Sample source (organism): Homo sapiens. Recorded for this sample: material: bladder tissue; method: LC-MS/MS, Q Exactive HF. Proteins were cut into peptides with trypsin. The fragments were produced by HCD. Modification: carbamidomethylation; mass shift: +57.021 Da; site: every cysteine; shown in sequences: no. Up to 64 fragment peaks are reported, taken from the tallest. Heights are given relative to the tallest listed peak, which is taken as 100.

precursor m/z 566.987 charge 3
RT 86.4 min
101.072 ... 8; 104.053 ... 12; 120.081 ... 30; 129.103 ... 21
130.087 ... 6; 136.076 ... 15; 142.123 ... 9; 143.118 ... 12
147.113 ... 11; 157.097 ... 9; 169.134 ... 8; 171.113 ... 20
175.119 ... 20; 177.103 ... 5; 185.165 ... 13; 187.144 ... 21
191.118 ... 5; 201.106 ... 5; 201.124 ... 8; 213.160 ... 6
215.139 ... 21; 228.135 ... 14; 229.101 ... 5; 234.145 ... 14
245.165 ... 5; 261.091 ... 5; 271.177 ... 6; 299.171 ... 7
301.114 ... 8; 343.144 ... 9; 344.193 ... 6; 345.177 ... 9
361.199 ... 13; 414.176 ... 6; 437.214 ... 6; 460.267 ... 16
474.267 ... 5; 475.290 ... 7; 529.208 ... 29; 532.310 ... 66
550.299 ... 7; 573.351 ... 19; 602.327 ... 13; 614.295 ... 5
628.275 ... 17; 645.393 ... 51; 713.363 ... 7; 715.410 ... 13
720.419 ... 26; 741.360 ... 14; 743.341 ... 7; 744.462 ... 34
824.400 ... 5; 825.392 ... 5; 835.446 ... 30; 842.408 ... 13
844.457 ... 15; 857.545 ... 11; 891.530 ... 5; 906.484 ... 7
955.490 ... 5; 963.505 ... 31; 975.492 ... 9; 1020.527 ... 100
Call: ITPMNADVIVLGLQSK
Match confidence: very strong
Modified residues: none; Elemental formula: C75H131N19O23S; Calculated mass: 1697.9386 Da; Protein match: Actin filament-associated protein 1-like 2 (AFAP1L2, Q8N4X5); Organism: Homo sapiens
Ion assignments: 532.310 y5, 645.393 y6, 744.462 y7, 529.208 int PMNAD, 187.144 a2, 129.103 y1-H2O, 215.139 b2, 628.275 int PMNADV, 234.145 y2, 842.408 b8, 104.053 immonium M, 857.545 y8, 147.113 y1, 343.144 int PMN, 345.177 y3-NH3, 301.114 int NAD, 101.072 immonium Q, 475.290 y4, 299.171 int GLQ, 743.341 b7, 344.193 y3-H2O, 130.087 y1-NH3, 824.400 b8-H2O, 955.490 b9